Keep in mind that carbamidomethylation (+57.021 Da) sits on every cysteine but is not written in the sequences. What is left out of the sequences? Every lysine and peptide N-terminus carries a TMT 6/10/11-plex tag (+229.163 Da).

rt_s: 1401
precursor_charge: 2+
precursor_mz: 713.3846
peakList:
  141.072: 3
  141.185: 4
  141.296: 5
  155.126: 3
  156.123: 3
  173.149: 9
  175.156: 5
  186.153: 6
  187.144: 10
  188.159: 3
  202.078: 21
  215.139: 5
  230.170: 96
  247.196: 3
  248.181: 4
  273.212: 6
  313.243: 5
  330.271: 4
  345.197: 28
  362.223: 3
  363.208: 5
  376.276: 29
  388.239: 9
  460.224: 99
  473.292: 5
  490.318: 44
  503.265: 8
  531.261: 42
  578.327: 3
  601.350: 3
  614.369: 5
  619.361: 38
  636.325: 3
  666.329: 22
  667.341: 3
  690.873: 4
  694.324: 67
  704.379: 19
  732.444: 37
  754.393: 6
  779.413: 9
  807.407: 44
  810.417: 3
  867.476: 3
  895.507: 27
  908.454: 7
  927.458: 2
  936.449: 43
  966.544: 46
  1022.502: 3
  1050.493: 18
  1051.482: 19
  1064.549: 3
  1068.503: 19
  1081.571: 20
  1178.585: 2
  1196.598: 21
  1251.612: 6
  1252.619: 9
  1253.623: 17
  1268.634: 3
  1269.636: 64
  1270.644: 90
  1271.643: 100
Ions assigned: 376.276 y1; 490.318 y2; 619.361 y3; 732.444 y4; 895.507 y5; 966.544 y6; 1081.571 y7; 345.197 b1; 460.224 b2; 531.261 b3; 694.324 b4; 807.407 b5; 936.449 b6; 1050.493 b7; 473.292 y2-NH3; 601.350 y3-H2O; 1064.549 y7-NH3; 503.265 a3; 666.329 a4; 779.413 a5; 908.454 a6; 1022.502 a7; 704.379 prec-H2O++; 230.170 intact tag
Leading candidate: DDAYLENK (confidence 99%)
Chemical formula: C57[13C]8H102N12[15N]2O21 | Precursor error: -0.5 ppm | Share of listed intensity explained: 60% | Bonds covered: 7 of 7 | Measured neutral mass: 1424.755 Da | Stretches of unproven order: none

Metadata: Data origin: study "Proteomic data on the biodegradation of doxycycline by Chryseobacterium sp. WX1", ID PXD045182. organism=Chryseobacterium sp. P567. The sample: strain: WX1; material: cells; time: 24 h; medium: doxycycline degradation medium. Peptides were generated by digestion with trypsin. Instrument: Orbitrap Exploris 480, HCD.